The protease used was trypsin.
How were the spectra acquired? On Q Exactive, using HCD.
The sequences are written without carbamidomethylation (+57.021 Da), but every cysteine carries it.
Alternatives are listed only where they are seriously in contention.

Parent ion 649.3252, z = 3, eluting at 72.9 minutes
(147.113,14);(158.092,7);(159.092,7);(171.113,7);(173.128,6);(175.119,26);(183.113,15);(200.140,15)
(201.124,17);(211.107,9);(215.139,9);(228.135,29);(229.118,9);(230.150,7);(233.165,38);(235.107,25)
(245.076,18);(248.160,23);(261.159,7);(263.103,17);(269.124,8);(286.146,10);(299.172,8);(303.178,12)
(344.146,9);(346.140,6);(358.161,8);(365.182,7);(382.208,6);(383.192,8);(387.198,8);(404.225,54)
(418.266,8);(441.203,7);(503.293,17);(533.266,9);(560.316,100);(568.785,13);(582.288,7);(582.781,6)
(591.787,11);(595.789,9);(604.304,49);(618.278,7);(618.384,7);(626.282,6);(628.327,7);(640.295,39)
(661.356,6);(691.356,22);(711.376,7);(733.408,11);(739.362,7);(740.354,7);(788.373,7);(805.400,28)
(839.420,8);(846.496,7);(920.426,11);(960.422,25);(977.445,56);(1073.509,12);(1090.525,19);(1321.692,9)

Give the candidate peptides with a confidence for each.
LNATLDEVLGDNMGVTGAR, very strong, 99%

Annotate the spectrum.
175.119	y1
303.178	y3
404.225	y4
503.293	y5
560.316	y6
691.356	y7
805.400	y8
920.426	y9
977.445	y10
1090.525	y11
228.135	b2
299.172	b3
628.327	b6
158.092	y1-NH3
387.198	y4-NH3
788.373	y8-NH3
960.422	y10-NH3
1073.509	y11-NH3
211.107	b2-NH3
382.208	b4-H2O
383.192	b4-NH3
739.362	b7-H2O
740.354	b7-NH3
839.420	b8-NH3
200.140	a2
171.113	int. LG
173.128	int. VT-CO
183.113	int. VT-H2O
201.124	int. VT
215.139	int. TL
229.118	int. LD
245.076	int. DE
344.146	int. DEV
358.161	int. LDE

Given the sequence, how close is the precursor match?
The error is -1.9 ppm relative to the theoretical m/z of 649.3264.

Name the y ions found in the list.
y1, y3, y4, y5, y6, y7, y8, y9, y10 and y11.

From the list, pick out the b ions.
b2, b3 and b6.